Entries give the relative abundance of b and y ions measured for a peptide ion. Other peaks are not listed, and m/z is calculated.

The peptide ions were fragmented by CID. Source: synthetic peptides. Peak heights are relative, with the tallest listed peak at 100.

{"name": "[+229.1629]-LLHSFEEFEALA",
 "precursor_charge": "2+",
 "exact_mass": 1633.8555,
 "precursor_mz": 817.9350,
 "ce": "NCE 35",
 "mz": [343.254,456.338,543.295,593.397,616.829,646.812,680.429,681.351,716.869,773.411,808.372,1085.583,1232.651],
 "int": [2,1,3,2,3,1,2,17,100,38,11,2,2],
 "annotation": ["b1","b2","b7++","b3","b8++","y11++","b4","b9++","b10++","b11++","y7","b7","b8"]}

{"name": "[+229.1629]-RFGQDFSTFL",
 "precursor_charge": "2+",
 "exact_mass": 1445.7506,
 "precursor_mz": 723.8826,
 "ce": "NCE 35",
 "mz": [279.170,380.218,386.271,417.227,490.761,533.340,534.277,584.801,590.361,614.318,658.335,718.420,833.447,980.515,1067.547,1168.595],
 "int": [4,2,2,47,6,1,9,16,3,4,100,2,16,2,4,4],
 "annotation": ["y2","y3","b1","b5++","b6++","b2","b7++","b8++","b3","y5","b9++","b4","b5","b6","b7","b8"]}

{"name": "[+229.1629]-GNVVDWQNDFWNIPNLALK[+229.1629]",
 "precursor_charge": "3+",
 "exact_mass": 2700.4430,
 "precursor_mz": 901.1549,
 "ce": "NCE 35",
 "mz": [376.276,401.235,442.792,489.360,499.334,500.303,556.355,560.397,599.371,649.395,673.481,714.398,722.929,780.443,787.524,837.464,884.577,994.533,997.661,1028.536,1052.047,1101.581,1111.704,1142.579,1257.606,1297.783,1404.675,1590.754,1704.797,1817.881],
 "int": [15,2,23,13,3,6,1,14,13,4,5,20,3,3,8,8,100,3,6,9,2,1,6,4,5,2,6,1,1,6],
 "annotation": ["y1","b2","y6++","y2","y7++","b3","y8++","y3","b4","y9++","y4","b5","y10++","y11++","y5","y12++","y6","y14++","y7","b7","y15++","y16++","y8","b8","b9","y9","b10","b11","b12","b13"]}

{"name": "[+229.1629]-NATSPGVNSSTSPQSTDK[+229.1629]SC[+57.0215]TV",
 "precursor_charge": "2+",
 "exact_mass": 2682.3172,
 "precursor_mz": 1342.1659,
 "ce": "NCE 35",
 "mz": [466.197,516.298,700.383,719.856,757.404,770.380,823.455,856.473,857.412,914.433,938.481,963.967,992.478,1039.529,1041.005,1057.548,1084.521,1109.571,1126.561,1135.044,1144.580,1153.087,1170.563,1233.103,1245.627,1254.620,1283.626,1332.659,1351.672,1429.712,1438.704,1539.752,1557.771,1626.784,1644.803,1745.850,1827.859,1860.877,1926.928],
 "int": [2,15,2,3,3,3,100,13,5,3,19,17,9,20,5,2,3,38,27,4,10,7,4,10,42,8,23,2,43,4,20,2,11,5,5,3,3,49,1],
 "annotation": ["y4","b3","b5","y11++","b6","y12++","y5","b7","y14++","y15++","y6","y16++","y17++","y7","y18++","b9","y19++","b18++","y8","y20++","b10","b19++","y21++","b20++","b11","y9","b21++","b12","y10","b13","y11","y12","b14","y13","b15","b16","y15","b17","y16"]}

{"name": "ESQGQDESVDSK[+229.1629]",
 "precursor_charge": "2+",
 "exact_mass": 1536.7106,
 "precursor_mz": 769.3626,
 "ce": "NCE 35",
 "mz": [345.140,376.276,402.162,463.308,504.756,530.221,568.785,578.335,597.296,645.247,661.325,677.403,704.841,764.435,861.322,893.478,960.391,1008.505,1075.417,1136.563,1162.449,1193.585],
 "int": [1,13,4,71,1,5,4,100,7,9,47,33,18,3,2,28,11,51,9,6,5,16],
 "annotation": ["b3","y1","b4","y2","y7++","b5","y8++","y3","y9++","b6","y10++","y4","y11++","y5","b8","y6","b9","y7","b10","y8","b11","y9"]}

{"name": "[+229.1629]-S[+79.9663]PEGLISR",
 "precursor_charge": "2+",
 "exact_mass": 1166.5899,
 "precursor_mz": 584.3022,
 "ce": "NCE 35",
 "mz": [175.119,244.663,262.151,375.235,397.169,488.319,545.341,623.264,674.383,680.285,771.436,793.369,906.453,993.486],
 "int": [3,1,3,5,45,4,30,12,1,4,100,6,7,2],
 "annotation": ["y1","y4++","y2","y3","b1","y4","y5","b3","y6","b4","y7","b5","b6","b7"]}

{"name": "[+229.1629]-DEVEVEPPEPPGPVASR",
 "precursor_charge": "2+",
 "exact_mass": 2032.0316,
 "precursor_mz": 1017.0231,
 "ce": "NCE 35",
 "mz": [345.197,474.240,529.309,573.308,586.331,666.351,683.383,702.351,780.436,801.419,909.479,930.462,1006.532,1027.515,1103.584,1232.627,1253.610,1331.695,1460.738,1559.806,1688.849],
 "int": [7,12,1,10,4,1,2,35,85,31,2,100,1,3,100,13,26,9,6,4,3],
 "annotation": ["b1","b2","y5","b3","y6","y13++","y7","b4","y8","b5","y9","b6","y10","b7","y11","y12","b9","y13","y14","y15","y16"]}

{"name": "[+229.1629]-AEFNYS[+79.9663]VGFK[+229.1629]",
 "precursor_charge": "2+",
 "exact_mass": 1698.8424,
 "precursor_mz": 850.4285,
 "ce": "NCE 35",
 "mz": [301.207,376.276,430.250,505.251,523.344,562.273,577.318,580.366,679.434,691.361,700.328,854.425,1009.496,1021.423,1120.491,1123.539,1177.513,1270.607,1324.581,1399.650],
 "int": [10,65,31,5,15,6,22,70,100,41,3,10,7,4,2,10,4,10,16,2],
 "annotation": ["b1","y1","b2","y6++","y2","y7++","b3","y3","y4","b4","y9++","b5","y6","b6","b7","y7","b8","y8","b9","y9"]}

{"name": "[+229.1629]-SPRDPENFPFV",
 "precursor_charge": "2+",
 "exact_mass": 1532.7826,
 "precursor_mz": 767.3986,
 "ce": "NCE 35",
 "mz": [265.155,317.202,362.207,391.722,456.243,509.276,513.264,560.775,570.356,586.799,609.301,623.319,635.325,685.383,708.859,752.361,849.414,911.478,964.441,1025.521,1120.542,1172.590,1217.595],
 "int": [5,11,27,2,15,10,29,1,7,57,1,2,52,100,88,9,45,12,1,16,1,46,19],
 "annotation": ["y2","b1","y3","b5++","b6++","y4","b7++","y9++","b3","b8++","y10++","y5","b9++","b4","b10++","y6","y7","b6","y8","b7","y9","b8","y10"]}

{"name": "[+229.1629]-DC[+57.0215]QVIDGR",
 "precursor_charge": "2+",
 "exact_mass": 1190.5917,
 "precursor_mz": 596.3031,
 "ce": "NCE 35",
 "mz": [230.629,232.140,345.197,347.167,460.251,505.228,559.320,633.286,687.378,732.355,845.439,847.409,960.466,1017.487],
 "int": [1,52,8,1,1,1,2,4,1,9,8,11,100,3],
 "annotation": ["y4++","y2","b1","y3","y4","b2","y5","b3","y6","b4","b5","y7","b6","b7"]}

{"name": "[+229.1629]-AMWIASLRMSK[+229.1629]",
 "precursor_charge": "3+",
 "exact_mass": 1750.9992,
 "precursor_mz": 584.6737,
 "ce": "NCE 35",
 "mz": [188.642,301.207,375.728,376.276,432.248,463.308,475.786,511.305,567.847,594.348,618.327,645.357,660.887,688.873,726.407,731.411,750.449,802.448,889.480,1002.564,1021.603],
 "int": [3,26,9,44,32,59,9,21,24,68,50,6,50,12,100,47,6,38,24,3,6],
 "annotation": ["y1++","b1","y4++","y1","b2","y2","y6++","y7++","y8++","y3","b3","b9++","y9++","b10++","y10++","b4","y4","b5","b6","b7","y7"]}